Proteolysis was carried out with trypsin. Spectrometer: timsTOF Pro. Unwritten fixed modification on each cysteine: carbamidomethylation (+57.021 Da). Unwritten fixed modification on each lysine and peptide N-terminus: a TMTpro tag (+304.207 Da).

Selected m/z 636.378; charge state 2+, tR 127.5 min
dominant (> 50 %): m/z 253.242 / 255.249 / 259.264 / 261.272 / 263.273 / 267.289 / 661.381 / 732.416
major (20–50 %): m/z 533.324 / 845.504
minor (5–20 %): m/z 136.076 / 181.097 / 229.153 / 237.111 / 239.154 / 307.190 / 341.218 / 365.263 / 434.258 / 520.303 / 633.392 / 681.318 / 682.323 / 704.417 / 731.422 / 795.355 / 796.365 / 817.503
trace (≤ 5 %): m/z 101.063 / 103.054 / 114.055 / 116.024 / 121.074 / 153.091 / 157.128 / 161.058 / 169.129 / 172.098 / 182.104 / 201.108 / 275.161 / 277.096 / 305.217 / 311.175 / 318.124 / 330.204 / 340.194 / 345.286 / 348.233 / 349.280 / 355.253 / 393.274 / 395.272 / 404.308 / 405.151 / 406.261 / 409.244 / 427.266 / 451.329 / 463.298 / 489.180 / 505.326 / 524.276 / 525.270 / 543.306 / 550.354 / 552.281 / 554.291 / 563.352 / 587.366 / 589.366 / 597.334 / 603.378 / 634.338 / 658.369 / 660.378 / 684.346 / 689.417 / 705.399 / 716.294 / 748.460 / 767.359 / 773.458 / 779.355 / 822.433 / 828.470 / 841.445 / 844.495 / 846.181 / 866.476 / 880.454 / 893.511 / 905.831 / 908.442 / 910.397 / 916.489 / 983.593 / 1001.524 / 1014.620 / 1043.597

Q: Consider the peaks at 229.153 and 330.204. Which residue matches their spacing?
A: Gap: 101.051 | Match: threonine (T) | Residue mass: 101.048

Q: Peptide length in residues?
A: Length: 9 residues.

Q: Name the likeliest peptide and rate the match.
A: EVQALPTPL, probability 0.98

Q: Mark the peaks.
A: 229.153 -> y2+, 330.204 -> y3+, 406.261 -> a1+, 409.244 -> y4-H2O+, 434.258 -> b1+, 505.326 -> a2+, 533.324 -> b2+, 633.392 -> a3+, 661.381 -> b3+, 732.416 -> b4+, 817.503 -> a5+, 828.470 -> b5-NH3+, 845.504 -> b5+, 1043.597 -> b7+

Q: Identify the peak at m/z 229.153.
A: It is y2+ at m/z 229.153: the last 2 residues (PL), charge 1+.